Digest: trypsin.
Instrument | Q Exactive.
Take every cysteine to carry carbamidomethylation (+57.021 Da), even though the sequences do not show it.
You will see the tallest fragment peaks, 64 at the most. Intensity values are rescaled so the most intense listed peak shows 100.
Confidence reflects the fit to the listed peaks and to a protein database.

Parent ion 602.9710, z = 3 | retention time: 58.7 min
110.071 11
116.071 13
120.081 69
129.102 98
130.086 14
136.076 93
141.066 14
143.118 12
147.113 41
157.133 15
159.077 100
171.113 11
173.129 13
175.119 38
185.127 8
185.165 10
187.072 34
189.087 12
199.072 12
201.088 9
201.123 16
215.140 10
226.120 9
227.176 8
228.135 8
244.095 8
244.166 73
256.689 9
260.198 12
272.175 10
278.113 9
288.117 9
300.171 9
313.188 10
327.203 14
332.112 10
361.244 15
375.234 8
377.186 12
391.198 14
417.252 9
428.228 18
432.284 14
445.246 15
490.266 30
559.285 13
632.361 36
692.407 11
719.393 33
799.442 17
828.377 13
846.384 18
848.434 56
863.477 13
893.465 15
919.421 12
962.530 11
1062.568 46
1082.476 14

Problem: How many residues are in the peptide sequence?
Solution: It contains 17 residues.

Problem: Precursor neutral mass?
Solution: (m/z − 1.00728) × 3 = 1805.891 Da.

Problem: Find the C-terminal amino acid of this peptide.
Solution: Lysine (K).

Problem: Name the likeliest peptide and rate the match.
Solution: DATDDKVTIESAEATLK
Conf.: firm, 99%
Other candidates: none

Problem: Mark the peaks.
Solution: 147.113 -> y1+; 260.198 -> y2+; 361.244 -> y3+; 432.284 -> y4+; 632.361 -> y6+; 719.393 -> y7+; 848.434 -> y8+; 1062.568 -> y10+; 187.072 -> b2+; 288.117 -> b3+; 846.384 -> b8+; 129.102 -> y1-H2O+; 130.086 -> y1-NH3+; 828.377 -> b8-H2O+; 159.077 -> a2+

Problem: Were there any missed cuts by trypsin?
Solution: No cut occurred after K6, so the count is 1.

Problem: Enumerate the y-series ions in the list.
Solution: y1, y2, y3, y4, y6, y7, y8 and y10.